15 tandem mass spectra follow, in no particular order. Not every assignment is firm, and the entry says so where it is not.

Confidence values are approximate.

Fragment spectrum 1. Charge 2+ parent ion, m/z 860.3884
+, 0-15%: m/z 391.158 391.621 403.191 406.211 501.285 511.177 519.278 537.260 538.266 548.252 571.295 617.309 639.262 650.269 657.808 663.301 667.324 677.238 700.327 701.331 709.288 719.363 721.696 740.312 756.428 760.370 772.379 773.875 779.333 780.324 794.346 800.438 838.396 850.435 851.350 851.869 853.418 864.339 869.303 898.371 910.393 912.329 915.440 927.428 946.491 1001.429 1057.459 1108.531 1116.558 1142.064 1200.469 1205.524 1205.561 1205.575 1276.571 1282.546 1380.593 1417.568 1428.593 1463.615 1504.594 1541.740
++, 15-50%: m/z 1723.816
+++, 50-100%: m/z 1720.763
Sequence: KAGYQDMPEYENFK (90%)
Ion assignments: y4 = 537.260, y5 +Y = 700.327, y8 +MPE = 1057.459, y11 +YQD = 1463.615, b6 = 663.301, b7 +M = 794.346, y10-H2O = 1282.546, b4-NH3 = 403.191, precursor-NH3²⁺ = 851.869

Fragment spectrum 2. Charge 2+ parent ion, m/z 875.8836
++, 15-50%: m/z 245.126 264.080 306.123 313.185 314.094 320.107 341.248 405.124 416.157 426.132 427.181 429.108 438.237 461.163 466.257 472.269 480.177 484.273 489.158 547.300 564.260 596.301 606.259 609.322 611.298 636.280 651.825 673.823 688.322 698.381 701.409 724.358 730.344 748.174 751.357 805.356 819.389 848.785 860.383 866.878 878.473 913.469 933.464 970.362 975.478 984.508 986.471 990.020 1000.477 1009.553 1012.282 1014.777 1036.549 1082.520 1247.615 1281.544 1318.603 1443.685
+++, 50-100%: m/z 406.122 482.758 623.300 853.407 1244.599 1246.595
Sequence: C[+57.0215]MGGTPFFEDSSLFR (90%)
Ion assignments: y6 = 724.358, y7 +E = 853.407, y8 +F = 1000.477, y10 +PF = 1244.599, y13²⁺ +GGT = 730.344, b4 = 406.122, b5-H2O = 489.158, precursor-H2O²⁺ = 866.878

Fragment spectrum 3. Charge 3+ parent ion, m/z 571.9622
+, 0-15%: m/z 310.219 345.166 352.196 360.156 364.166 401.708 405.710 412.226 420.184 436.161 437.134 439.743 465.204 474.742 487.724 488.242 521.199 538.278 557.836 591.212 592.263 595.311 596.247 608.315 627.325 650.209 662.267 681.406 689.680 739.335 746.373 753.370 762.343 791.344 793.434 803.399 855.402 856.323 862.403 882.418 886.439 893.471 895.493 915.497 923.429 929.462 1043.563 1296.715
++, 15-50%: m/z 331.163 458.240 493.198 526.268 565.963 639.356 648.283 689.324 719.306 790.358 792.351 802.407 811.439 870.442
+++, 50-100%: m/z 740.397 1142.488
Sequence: KC[+57.0215]MLDAALATLNAHGK (90%)
Ion assignments: y4 = 412.226, y5 +N = 526.268, y6 +L = 639.356, y7 +T = 740.397, y8 +A = 811.439, b5 = 648.283, b7 +AA = 790.358, b10²⁺ +LAT = 538.278, y8-H2O = 793.434, precursor-H2O³⁺ = 565.963, MLD internal = 360.156

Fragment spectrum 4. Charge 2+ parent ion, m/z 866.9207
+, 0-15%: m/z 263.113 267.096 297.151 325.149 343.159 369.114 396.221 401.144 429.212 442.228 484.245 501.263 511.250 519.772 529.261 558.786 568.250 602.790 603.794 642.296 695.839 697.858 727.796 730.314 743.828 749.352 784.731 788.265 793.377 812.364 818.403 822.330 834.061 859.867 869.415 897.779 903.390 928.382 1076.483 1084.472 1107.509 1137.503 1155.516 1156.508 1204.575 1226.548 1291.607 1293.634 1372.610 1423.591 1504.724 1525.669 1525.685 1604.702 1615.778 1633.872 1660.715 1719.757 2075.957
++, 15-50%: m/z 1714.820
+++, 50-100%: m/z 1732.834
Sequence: EPKSSPTQSLSNSNEK (60%)
Ion assignments: y11 = 1204.575, y11²⁺ = 602.790, y12 +S = 1291.607, b4 = 442.228, b5 +S = 529.261, b5-H2O = 511.250, a5 = 501.263, precursor = 1732.834

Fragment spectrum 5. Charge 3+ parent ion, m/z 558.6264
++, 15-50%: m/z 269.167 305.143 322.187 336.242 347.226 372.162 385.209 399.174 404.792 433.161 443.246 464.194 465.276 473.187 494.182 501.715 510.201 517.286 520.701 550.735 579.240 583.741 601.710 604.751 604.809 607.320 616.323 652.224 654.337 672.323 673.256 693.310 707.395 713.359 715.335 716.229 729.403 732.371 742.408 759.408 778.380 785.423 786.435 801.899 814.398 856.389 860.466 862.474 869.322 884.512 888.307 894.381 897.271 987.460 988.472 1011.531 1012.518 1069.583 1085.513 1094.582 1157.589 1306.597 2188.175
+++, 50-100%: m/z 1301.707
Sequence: SEILHYATLEQEIK (90%)
Ion assignments: y7 = 860.466, y9 +YA = 1094.582, y10²⁺ +H = 616.323, y12²⁺ +IL = 729.403, b4 = 443.246, b7 +HYA = 814.398, b10 +TLE = 1157.589, y6-NH3 = 742.408, y10-H2O²⁺ = 607.320, y13-NH3²⁺ = 785.423

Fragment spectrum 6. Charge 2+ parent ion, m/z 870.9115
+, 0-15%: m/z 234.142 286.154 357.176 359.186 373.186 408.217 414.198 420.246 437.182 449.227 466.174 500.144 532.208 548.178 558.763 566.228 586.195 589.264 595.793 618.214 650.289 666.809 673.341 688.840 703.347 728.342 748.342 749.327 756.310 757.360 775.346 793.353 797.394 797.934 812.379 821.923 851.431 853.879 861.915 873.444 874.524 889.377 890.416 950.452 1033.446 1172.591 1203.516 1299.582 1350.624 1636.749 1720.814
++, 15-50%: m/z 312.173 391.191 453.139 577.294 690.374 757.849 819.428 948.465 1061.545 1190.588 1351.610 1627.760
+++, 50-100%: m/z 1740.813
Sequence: NLYC[+57.0215]ELEELQHHR (99%)
Ion assignments: y2 +HR = 312.173, y4 +QH = 577.294, y5 +L = 690.374, y6 +E = 819.428, y7 +E = 948.465, y8 +L = 1061.545, y9 +E = 1190.588, y9²⁺ = 595.793, y10 +C[+57.0215] = 1350.624, y11²⁺ +Y = 757.360, b3 +NLY = 391.191, b6 +C[+57.0215]EL = 793.353, y5-NH3 = 673.341, y9-H2O = 1172.591, y10-H2O²⁺ = 666.809, y11-H2O²⁺ = 748.342, b3-H2O = 373.186, b6-H2O = 775.346, b8-H2O = 1033.446, precursor-H2O²⁺ = 861.915, precursor = 1740.813, LYC[+57.0215] internal = 437.182, YC[+57.0215]E internal = 453.139, C[+57.0215]ELE internal = 532.208, LYC[+57.0215]E internal = 566.228

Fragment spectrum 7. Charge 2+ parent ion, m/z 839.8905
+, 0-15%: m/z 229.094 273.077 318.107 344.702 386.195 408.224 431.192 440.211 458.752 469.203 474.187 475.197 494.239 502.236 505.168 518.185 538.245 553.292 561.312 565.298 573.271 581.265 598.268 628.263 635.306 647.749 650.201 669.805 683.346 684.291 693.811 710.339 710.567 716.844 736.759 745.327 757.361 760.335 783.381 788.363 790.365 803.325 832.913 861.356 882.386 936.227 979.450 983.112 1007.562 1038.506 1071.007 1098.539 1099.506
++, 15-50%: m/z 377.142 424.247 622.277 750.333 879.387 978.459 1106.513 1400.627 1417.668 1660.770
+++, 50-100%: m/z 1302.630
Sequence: NFDPVQVEQEMQSK (99%)
Ion assignments: y5 = 622.277, y6 +Q = 750.333, y7 +E = 879.387, y8 +V = 978.459, y9 +Q = 1106.513, y11 +PV = 1302.630, y12 +D = 1417.668, b3 +NFD = 377.142, b5 +PV = 573.271, y7-H2O²⁺ = 431.192, y12-NH3 = 1400.627, b6-NH3 = 684.291, b7-NH3 = 783.381, DPVQ internal = 440.211

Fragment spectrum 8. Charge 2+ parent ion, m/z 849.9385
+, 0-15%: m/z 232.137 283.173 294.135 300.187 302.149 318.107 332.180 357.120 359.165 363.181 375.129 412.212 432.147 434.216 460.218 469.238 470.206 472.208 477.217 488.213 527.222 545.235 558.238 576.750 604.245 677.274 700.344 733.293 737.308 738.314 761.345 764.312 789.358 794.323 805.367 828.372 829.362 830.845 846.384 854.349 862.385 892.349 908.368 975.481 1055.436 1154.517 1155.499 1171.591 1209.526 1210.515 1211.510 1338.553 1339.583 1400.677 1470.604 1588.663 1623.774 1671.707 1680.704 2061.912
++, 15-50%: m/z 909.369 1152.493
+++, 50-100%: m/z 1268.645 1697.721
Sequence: SVLMPPVLGNQETGEK (90%)
Ion assignments: y7 = 805.367, y8 +G = 862.385, y9 +L = 975.481, y11 +PV = 1171.591, y12 +P = 1268.645, y13²⁺ +M = 700.344, b3 +SVL = 300.187

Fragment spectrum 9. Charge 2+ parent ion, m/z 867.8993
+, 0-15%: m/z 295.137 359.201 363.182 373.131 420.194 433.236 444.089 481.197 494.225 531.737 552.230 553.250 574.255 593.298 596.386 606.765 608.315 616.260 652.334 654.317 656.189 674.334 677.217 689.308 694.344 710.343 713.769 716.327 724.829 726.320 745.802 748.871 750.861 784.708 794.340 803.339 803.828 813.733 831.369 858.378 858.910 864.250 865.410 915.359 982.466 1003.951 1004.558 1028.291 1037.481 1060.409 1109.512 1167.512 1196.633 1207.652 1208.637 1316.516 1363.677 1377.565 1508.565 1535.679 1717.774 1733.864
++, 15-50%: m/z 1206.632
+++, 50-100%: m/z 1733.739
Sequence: QASPGEQEDVTVMDTK (90%)
Ion assignments: y3 +DTK = 363.182, y4 +M = 494.225, y5 +V = 593.298, y6 +T = 694.344, y9 +EDV = 1037.481, y13²⁺ = 724.829, y14 +S = 1535.679, y10-H2O²⁺ = 574.255, y13-NH3²⁺ = 716.327, b6-H2O = 552.230

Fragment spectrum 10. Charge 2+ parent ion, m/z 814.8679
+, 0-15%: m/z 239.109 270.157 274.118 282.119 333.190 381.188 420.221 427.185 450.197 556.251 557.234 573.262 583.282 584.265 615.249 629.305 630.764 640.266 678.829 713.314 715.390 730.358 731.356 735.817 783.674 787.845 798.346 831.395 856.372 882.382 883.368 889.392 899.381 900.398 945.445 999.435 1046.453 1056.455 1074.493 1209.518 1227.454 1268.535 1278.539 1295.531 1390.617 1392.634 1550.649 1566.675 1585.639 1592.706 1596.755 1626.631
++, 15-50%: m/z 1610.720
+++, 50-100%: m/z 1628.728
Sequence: HTSTEQNTFYSWK (99%)
Ion assignments: y2 +WK = 333.190, y3 +S = 420.221, y4 +Y = 583.282, y5 +F = 730.358, y6 +T = 831.395, y7 +N = 945.445, y11 = 1390.617, b7 = 798.346, b8 +T = 899.381, b8²⁺ = 450.197, b9 +F = 1046.453, b10 +Y = 1209.518, b11-H2O = 1278.539, b11-NH3²⁺ = 640.266, precursor = 1628.728

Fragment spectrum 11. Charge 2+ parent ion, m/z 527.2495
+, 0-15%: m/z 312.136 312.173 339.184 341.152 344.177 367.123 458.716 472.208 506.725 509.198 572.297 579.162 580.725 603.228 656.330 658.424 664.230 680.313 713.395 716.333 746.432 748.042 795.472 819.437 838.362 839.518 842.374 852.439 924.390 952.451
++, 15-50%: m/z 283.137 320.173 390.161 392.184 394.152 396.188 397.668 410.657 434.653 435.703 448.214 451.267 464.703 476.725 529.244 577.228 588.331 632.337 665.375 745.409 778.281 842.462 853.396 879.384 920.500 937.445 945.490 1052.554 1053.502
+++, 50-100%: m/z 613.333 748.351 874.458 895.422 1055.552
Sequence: TGFC[+57.0215]HLYR (99%)
Ion assignments: y3 +LYR = 451.267, y4 +H = 588.331, y5 +C[+57.0215] = 748.351, y6 +F = 895.422, y6²⁺ = 448.214, y7 +G = 952.451, y7²⁺ = 476.725, b5 = 603.228, b7 +LY = 879.384, y2-H2O = 320.173

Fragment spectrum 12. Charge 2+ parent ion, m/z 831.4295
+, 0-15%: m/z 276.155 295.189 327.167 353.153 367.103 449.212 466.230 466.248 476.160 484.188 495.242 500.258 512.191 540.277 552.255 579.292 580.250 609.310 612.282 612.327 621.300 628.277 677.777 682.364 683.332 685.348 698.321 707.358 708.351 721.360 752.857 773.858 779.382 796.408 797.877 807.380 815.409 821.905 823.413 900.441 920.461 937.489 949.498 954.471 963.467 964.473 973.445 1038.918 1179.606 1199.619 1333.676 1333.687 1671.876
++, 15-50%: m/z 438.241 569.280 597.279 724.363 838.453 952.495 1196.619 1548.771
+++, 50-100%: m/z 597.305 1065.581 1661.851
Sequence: LTNHMINLQPSHTR (99%)
Ion assignments: y4 = 500.258, y5 +P = 597.305, y7 +LQ = 838.453, y8 +N = 952.495, y9 +I = 1065.581, y10 +M = 1196.619, y11 +H = 1333.676, y12²⁺ +N = 724.363, y13 +T = 1548.771, b5 = 597.279, b8 +INL = 937.489, y5-H2O = 579.292, y6-H2O = 707.358, y10-NH3 = 1179.606, b4-NH3 = 449.212, b5-NH3 = 580.250, b7-NH3 = 807.380, b8-NH3 = 920.461, precursor = 1661.851

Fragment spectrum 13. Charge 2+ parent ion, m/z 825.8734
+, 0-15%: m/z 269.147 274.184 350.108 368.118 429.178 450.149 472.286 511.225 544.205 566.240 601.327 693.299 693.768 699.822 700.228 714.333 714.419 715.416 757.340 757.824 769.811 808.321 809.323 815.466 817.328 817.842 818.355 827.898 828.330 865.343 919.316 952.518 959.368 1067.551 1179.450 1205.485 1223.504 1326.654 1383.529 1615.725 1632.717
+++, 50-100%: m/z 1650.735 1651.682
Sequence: HDDSEDHTIEPLSR (90%)
Ion assignments: y4 = 472.286, y5 +E = 601.327, y6 +I = 714.419, y7 +T = 815.466, y8 +H = 952.518, y9 +D = 1067.551, y12²⁺ +DSE = 699.822, y13²⁺ +D = 757.340, b3 +HDD = 368.118, b10 = 1179.450, b3-H2O = 350.108, b8-H2O = 919.316, precursor = 1650.735

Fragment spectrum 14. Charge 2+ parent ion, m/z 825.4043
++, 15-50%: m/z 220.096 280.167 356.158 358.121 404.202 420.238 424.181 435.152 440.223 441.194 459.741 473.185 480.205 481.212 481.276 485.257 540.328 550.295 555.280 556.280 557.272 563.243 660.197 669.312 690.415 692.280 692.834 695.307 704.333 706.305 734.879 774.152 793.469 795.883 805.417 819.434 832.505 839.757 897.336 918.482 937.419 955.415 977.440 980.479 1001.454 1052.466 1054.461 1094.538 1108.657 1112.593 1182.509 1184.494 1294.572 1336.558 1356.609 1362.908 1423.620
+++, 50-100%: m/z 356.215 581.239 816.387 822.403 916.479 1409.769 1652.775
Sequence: ILELEDDIQTMSDK (90%)
Ion assignments: y4 = 480.205, y7 +IQT = 822.403, y8 +D = 937.419, y9 +D = 1052.466, y11 +LE = 1294.572, y12 +E = 1423.620, b3 +ILE = 356.215, y5-H2O = 563.243, y6-NH3 = 692.280, precursor-H2O²⁺ = 816.387

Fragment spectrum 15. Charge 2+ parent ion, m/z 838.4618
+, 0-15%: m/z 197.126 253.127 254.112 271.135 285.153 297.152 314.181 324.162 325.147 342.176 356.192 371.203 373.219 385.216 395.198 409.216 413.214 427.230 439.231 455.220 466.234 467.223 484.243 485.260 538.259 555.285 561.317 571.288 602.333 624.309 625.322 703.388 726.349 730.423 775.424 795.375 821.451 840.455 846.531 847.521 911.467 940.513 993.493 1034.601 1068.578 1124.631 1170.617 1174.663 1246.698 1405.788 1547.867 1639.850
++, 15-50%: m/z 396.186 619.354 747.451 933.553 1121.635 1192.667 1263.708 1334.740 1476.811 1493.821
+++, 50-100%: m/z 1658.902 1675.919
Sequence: QAAAAAASTSVKPIFSR (99%)
Ion assignments: y3 +FSR = 409.216, y5 +PI = 619.354, y6 +K = 747.451, y7 +V = 846.531, y8 +S = 933.553, y9 +T = 1034.601, y10 +S = 1121.635, y10²⁺ = 561.317, y11 +A = 1192.667, y12 +A = 1263.708, y13 +A = 1334.740, y14 +A = 1405.788, y14²⁺ = 703.388, y15 +A = 1476.811, y16 +A = 1547.867, b3 +QAA = 271.135, b4 +A = 342.176, b5 +A = 413.214, b6 +A = 484.243, b7 +A = 555.285, y5-NH3 = 602.333, y6-NH3 = 730.423, y11-H2O = 1174.663, y12-NH3 = 1246.698, b3-H2O = 253.127, b3-NH3 = 254.112, b4-H2O = 324.162, b4-NH3 = 325.147, b5-H2O = 395.198, b5-NH3 = 396.186, b6-H2O = 466.234, b6-NH3 = 467.223, b7-NH3 = 538.259, b8-H2O = 624.309, b9-NH3 = 726.349, b11-H2O = 911.467, a4 = 314.181, a5 = 385.216, precursor = 1675.919, AAAA internal = 285.153

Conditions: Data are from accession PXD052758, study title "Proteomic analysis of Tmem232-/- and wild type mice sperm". The biological material was derived from Mus musculus. The proteins had been digested by trypsin. Data acquired on timsTOF Pro. The software merged each recognised isotope cluster into one peak at charge 1.